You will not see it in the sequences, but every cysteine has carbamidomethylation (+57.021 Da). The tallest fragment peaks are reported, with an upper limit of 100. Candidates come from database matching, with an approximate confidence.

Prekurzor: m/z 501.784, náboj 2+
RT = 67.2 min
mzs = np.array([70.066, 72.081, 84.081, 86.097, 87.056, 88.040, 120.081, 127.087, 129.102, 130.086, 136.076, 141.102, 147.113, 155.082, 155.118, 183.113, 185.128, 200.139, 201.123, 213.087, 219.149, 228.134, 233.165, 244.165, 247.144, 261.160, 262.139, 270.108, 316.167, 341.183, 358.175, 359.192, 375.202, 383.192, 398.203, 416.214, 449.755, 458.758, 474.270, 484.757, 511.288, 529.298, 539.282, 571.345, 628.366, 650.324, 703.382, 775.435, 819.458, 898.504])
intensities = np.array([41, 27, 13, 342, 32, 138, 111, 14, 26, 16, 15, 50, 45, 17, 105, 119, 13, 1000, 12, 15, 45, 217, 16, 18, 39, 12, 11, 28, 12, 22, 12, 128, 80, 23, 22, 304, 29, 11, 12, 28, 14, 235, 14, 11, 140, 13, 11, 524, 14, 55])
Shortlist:
#1 NIFVIGPDK (confident)
Modified residues: none | Formula: C47H75N11O13 | Calculated monoisotopic mass: 1001.5546 Da | Share of listed intensity explained: 88% | Cleavages seen: 7 of 8 | Observed mass: 1001.553 Da | Order not shown by the fragments: N1-I2
Peak identities:
70.07  imm(P)
72.08  imm(V)
84.08  imm(K-NH3)
86.10  imm(L/I)
87.06  a1
88.04  imm(D)
120.08  imm(F)
127.09  int(GP-CO)
129.10  y1-H2O
130.09  y1-NH3
147.11  y1
155.08  int(GP)
200.14  a2
213.09  int(PD)
219.15  int(FV-CO)
228.13  b2
233.17  int(IF-CO)
247.14  int(FV)
261.16  int(IF)
262.14  y2
270.11  int(GPD)
341.18  y3-H2O
358.18  b3-NH3
359.19  y3
375.20  b3
383.19  int(IGPD)
398.20  y4-H2O
416.21  y4
474.27  b4
511.29  y5-H2O
529.30  y5
628.37  y6
775.44  y7

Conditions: The origin of the sample is Methylocystis hydrogenophila. The sample: strain: SC2; material: cells. Protease for the digest: trypsin. Acquired on Q Exactive.